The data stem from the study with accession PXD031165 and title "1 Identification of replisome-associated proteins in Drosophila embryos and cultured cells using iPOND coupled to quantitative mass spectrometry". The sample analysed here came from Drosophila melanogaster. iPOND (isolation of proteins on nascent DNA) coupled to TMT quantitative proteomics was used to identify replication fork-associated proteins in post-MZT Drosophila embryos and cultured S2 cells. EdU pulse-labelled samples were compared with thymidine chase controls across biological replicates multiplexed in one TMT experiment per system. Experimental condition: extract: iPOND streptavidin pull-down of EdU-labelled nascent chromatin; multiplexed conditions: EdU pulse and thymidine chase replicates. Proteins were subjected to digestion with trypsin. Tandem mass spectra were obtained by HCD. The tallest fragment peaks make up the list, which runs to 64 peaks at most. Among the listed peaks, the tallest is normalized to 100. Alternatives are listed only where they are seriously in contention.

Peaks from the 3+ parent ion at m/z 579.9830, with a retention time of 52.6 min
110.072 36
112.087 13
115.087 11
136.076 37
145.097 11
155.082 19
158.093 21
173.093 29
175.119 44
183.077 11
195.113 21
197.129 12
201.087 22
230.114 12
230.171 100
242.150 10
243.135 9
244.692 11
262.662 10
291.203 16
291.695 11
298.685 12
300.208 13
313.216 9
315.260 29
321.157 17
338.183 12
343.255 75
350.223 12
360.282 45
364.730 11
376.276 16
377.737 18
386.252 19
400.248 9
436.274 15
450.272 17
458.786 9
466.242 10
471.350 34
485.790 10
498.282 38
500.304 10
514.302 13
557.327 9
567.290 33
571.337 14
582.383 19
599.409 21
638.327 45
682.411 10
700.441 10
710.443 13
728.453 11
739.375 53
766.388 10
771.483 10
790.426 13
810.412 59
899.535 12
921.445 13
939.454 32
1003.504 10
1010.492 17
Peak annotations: 175.119 (y1) | 338.183 (y2) | 466.242 (y3) | 567.290 (y4) | 638.327 (y5) | 739.375 (y6) | 810.412 (y7) | 939.454 (y8) | 1010.492 (y9) | 471.350 (b2) | 599.409 (b3) | 300.208 (b3²⁺) | 728.453 (b4) | 364.730 (b4²⁺) | 400.248 (b5²⁺) | 158.093 (y1-NH3) | 321.157 (y2-NH3) | 921.445 (y8-H2O) | 582.383 (b3-NH3) | 291.203 (b3-H2O²⁺) | 291.695 (b3-NH3²⁺) | 710.443 (b4-H2O) | 145.097 (internal AT-CO) | 155.082 (internal AT-H2O) | 173.093 (internal AT) | 183.077 (internal EA-H2O) | 201.087 (internal EA) | 230.114 (internal TQ) | 112.087 (immonium R-NH3) | 136.076 (immonium Y) | 230.171 (intact tag)
Suggested sequence: LK[TMT6plex]QEAEATATQYR
ID confidence: 99%
Elemental formula: C72[13C]4H125N20[15N]O25
Error: +0.7 ppm
Backbone bonds with an ion: 11 of 12
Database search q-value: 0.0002
Source protein: Structural maintenance of chromosomes protein (SMC1, Q9VCD8)
Residues: 401-413
Taxon: Drosophila melanogaster
Residues the ladder does not order: L1-K2